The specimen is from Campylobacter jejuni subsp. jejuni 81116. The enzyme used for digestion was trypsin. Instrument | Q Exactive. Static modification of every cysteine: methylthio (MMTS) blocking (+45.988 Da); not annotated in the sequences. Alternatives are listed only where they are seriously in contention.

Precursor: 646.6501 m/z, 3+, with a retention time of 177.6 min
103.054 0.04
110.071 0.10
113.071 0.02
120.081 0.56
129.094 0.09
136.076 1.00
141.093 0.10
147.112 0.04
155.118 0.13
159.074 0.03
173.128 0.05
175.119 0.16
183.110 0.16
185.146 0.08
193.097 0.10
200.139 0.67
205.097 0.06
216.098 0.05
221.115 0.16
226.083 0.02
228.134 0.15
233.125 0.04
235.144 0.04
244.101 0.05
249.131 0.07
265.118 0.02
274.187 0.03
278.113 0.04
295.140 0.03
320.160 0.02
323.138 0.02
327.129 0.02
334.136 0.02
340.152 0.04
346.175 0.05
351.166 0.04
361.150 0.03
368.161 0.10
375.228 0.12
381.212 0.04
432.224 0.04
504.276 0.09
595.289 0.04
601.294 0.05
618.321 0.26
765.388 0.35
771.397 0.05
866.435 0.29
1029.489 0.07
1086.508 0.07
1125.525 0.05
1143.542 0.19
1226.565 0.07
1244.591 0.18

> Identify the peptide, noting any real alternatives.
{"NIFGYVTGGYTFNETVR": "99%"}

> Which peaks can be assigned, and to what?
immonium F	120.081
immonium Y	136.076
y(1)+	175.119
a(2)+	200.139
int FG	205.097
int TGG	216.098
b(2)+	228.134
int YT	265.118
y(2)+	274.187
int GGY	278.113
int GYV	320.160
int FGY	368.161
b(4)+	432.224
y(4)+	504.276
b(5)+	595.289
y(5)-NH3+	601.294
y(5)+	618.321
y(6)+	765.388
y(7)+	866.435
y(10)-H2O+	1125.525
y(10)+	1143.542
y(11)+	1244.591

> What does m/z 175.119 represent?
m/z 175.119 = y(1)+; the last residue (R), charge 1+.